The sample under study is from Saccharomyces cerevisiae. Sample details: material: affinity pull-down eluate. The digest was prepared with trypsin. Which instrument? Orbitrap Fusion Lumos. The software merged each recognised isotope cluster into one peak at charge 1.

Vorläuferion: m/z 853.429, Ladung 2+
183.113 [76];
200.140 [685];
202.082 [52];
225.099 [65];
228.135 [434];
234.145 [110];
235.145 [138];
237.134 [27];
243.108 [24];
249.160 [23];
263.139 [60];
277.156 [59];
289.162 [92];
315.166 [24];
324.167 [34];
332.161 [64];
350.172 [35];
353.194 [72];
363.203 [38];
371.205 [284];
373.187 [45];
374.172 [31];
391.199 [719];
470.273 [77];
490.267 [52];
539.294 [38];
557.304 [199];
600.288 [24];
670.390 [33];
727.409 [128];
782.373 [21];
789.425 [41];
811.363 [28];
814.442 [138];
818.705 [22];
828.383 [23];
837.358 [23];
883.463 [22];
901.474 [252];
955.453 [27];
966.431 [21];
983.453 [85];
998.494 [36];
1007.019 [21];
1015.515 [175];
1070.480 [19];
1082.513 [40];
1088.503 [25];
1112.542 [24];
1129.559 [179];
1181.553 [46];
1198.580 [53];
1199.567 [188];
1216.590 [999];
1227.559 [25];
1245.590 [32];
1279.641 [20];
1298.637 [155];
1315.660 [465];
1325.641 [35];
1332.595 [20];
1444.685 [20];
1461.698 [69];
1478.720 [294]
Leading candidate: NLYVSNNSSGLSVHSK
Conf.: 0.99
Mods: none; Chemical formula: C72H116N22O26; Monoisotopic mass: 1704.8431 Da; Bonds covered: 13 of 15; From protein: Ty transcription activator TEC1 (TEC1, P18412)
Annotation:
ion	m/z
y2	234.145
y3	371.205
y4	470.273
y5	557.304
y6	670.390
y7	727.409
y8	814.442
y9	901.474
y10	1015.515
y11	1129.559
y12	1216.590
y13	1315.660
y14	1478.720
b2	228.135
b3	391.199
b4	490.267
y3-18	353.194
y5-18	539.294
y9-18	883.463
y10-17	998.494
y11-17	1112.542
y12-18	1198.580
y12-17	1199.567
y12-17^2+	600.288
y13-17	1298.637
y14-17	1461.698
b3-18	373.187
b3-17	374.172
a2	200.140
a3	363.203
internal SN	202.082
internal HS	225.099
internal YV-28	235.145
internal VH	237.134
internal LY-28	249.160
internal YV	263.139
internal LY	277.156
internal SVH	324.167
internal YVS-18	332.161
internal YVS	350.172